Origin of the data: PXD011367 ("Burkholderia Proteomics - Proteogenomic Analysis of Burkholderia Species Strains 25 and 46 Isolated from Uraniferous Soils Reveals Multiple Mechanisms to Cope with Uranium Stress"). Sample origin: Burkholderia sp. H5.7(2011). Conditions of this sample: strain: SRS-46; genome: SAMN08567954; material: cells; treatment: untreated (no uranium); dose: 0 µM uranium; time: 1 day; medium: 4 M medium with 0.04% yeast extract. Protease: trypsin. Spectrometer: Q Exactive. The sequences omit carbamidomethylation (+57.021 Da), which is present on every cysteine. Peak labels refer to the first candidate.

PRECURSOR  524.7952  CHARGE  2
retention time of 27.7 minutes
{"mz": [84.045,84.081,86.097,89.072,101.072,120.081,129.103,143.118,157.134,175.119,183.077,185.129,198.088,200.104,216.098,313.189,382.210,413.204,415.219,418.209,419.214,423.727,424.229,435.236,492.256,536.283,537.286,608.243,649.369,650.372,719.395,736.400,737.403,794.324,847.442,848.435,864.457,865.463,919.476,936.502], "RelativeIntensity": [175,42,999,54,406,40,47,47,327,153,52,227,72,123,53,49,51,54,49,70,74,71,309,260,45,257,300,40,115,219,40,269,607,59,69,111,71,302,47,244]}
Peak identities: {"84.045": "Imm-Q-NH3", "86.097": "Imm-L/I", "101.072": "Imm-Q", "157.134": "a_2", "175.119": "y_1", "185.129": "b_2", "198.088": "int(QS-H2O)", "200.104": "int(AQ)", "216.098": "int(QS)", "313.189": "b_3", "382.210": "b_4-H2O", "418.209": "y_3-NH3", "423.727": "y_7-H2O 2+", "435.236": "y_3", "536.283": "y_4", "649.369": "y_5", "736.400": "y_6", "864.457": "y_7"}
Best candidate: IAQSITPYR
Estimated probability: 99%
Other contenders: nothing close
PTMs: none
Monoisotopic mass: 1047.5713 Da
Precursor error: +4.3 ppm
Cleavages seen: 6 of 8
Order not fixed by the main ion series: I1-A2, P7-Y8